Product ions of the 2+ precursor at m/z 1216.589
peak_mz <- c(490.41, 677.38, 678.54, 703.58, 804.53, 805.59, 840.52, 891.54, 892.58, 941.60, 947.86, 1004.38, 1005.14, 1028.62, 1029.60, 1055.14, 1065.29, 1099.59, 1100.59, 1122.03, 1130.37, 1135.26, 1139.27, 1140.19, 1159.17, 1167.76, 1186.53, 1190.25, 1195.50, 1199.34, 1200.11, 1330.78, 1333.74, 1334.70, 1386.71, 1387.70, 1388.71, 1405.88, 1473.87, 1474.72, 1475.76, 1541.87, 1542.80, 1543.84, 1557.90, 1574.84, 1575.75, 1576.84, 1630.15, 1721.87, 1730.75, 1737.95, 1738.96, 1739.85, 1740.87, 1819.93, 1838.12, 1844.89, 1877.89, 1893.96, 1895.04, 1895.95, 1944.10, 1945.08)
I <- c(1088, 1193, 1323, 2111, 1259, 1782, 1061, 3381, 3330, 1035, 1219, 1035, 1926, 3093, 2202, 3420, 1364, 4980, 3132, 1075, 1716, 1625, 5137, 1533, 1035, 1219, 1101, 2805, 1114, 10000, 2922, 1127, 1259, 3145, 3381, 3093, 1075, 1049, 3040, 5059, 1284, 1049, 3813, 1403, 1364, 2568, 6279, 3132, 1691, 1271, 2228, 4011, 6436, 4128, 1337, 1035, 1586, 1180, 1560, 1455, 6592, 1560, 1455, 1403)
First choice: VGPATLGVYTSGDDAHSTNVNASAK [secure]
Theoretical neutral mass: 2431.1615 Da | Explained intensity: 31% | Bond coverage: 12 of 24 | Neutral mass: 2431.163 Da | Order not fixed by the main ion series: V1-T5, G7-V8, G12-D14, N19-V20, N21-K25
Ions assigned:
y5: 490.41
y7: 703.58
y8: 804.53
y9: 891.54
y10: 1028.62
y11: 1099.59
y14: 1386.71
y15: 1473.87
y16: 1574.84
y17: 1737.95
y19: 1893.96
y19++: 947.86
y20++: 1004.38
b14: 1333.74
b16: 1541.87
y18-NH3: 1819.93
b8-H2O: 677.38
b9-H2O: 840.52
b10-H2O: 941.60
y10 13C: 1029.60
y11 13C: 1100.59
y14 13C: 1387.70

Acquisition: Species in the dataset: Bathymodiolus thermophilus and Bathymodiolus azoricus. Recorded for this sample: material: gill tissue. The protease here was trypsin. The fragment scans are low resolution (about ±0.5 m/z).